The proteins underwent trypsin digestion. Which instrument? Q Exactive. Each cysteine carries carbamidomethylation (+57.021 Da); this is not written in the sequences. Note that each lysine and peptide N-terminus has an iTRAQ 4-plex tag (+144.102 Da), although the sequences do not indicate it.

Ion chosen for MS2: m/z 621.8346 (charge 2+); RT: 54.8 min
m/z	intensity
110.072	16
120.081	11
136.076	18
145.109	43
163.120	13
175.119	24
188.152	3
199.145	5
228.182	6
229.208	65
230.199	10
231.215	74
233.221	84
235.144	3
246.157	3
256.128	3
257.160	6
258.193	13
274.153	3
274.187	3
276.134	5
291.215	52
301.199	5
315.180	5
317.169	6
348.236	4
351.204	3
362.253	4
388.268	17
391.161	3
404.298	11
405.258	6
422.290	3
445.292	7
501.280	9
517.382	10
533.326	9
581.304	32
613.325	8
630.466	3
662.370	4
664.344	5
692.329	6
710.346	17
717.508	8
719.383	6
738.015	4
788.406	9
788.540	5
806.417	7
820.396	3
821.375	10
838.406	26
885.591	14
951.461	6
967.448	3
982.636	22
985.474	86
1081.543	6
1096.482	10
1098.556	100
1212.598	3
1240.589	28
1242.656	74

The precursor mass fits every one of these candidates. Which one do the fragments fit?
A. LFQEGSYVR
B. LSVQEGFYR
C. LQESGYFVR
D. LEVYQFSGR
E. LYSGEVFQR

A; LFQEGSYVR. In terms of matched b and y ions, the counts are 11 for A, 3 for B, 4 for C, 3 for D and 3 for E.

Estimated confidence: 0.99
Peak labels: 175.119 is y1, 274.187 is y2, 581.304 is y5, 710.346 is y6, 838.406 is y7, 985.474 is y8, 258.193 is b1, 405.258 is b2, 533.326 is b3, 719.383 is b5, 806.417 is b6, 257.160 is y2-NH3, 820.396 is y7-H2O, 821.375 is y7-NH3, 788.406 is b6-H2O, 951.461 is b7-H2O, 230.199 is a1, 613.325 is prec-NH3 2+, 1242.656 is prec, 120.081 is Imm-F, 136.076 is Imm-Y, 145.109 is tag ion